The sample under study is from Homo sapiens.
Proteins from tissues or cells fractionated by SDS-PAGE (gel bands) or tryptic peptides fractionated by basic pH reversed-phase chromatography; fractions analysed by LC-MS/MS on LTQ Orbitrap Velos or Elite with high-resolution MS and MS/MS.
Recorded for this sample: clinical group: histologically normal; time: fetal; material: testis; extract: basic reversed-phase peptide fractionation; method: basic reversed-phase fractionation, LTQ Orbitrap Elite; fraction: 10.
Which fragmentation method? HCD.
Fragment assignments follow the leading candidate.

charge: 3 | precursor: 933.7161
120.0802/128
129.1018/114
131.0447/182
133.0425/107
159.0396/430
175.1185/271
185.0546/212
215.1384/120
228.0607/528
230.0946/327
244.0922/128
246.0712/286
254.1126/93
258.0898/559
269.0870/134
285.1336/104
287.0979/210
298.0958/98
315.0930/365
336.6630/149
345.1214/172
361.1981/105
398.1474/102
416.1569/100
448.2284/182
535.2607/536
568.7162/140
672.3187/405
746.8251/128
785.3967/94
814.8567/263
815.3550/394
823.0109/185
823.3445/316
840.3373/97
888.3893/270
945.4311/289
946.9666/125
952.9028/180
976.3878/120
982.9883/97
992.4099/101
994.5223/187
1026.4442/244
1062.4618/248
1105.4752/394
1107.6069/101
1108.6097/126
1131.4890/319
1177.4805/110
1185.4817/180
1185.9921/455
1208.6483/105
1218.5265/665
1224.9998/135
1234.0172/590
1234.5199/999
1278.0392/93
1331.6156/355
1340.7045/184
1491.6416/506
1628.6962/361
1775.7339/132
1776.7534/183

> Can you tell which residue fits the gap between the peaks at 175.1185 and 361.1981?
The interval measures 186.0796 and matches tryptophan (W), residue mass 186.0793.

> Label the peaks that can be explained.
  175.12 y1 +R
  361.20 y2 +W
  448.23 y3 +S
  535.26 y4 +S
  672.32 y5 +H
  336.66 y5²⁺
  785.40 y6 +I
  945.43 y7 +C[Carbamidomethyl]
  1131.49 y9 +GE
  1218.53 y10 +S
  1331.62 y11 +L
  1491.64 y12 +C[Carbamidomethyl]
  1628.70 y13 +H
  814.86 y13²⁺
  888.39 y14²⁺ +F
  952.90 y15²⁺ +E
  1026.44 y16²⁺ +F
  1105.48 y18²⁺ +SA
  1185.48 y19²⁺ +C[Carbamidomethyl]
  1234.02 y20²⁺ +P
  823.01 y20³⁺
  159.04 b1 +[Carbamyl]-D
  246.07 b2 +S
  228.06 b2-H2O
  315.09 b3-H2O
  131.04 a1
  230.09 int. PC[Carbamidomethyl]-CO
  258.09 int. PC[Carbamidomethyl]
  285.13 int. FH
  298.10 int. HC[Carbamidomethyl]
  345.12 int. SPC[Carbamidomethyl]
  416.16 int. PC[Carbamidomethyl]SA
  120.08 immonium F
  133.04 immonium C(cam)
  815.36 y13²⁺ iso1
  823.34 y20³⁺ iso1
  1185.99 y19²⁺ iso1
  1234.52 y20²⁺ iso1

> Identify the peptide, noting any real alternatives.
[Carbamyl]-DSSPC[Carbamidomethyl]SAFEFHC[Carbamidomethyl]LSGEC[Carbamidomethyl]IHSSWR, confident, 99%